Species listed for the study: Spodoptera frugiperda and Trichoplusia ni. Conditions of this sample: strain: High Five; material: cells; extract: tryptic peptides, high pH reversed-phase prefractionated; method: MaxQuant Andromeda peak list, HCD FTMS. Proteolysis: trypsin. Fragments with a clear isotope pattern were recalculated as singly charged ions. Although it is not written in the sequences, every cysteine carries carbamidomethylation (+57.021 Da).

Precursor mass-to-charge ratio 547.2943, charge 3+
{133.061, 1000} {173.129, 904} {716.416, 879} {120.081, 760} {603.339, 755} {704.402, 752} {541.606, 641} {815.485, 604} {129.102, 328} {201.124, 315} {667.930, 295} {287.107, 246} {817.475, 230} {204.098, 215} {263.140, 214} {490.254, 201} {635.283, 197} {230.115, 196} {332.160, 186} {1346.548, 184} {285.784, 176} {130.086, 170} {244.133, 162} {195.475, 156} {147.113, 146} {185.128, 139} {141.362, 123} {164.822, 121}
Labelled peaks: imm F = 120.081, y1+ = 133.061, y2+ = 204.098, b6+ = 704.402, b7+ = 817.475
Assignment: KIVTDFLATFTQAAN [very likely]
Mass error: -0.4 ppm
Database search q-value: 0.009
Protein's organism: Trichoplusia ni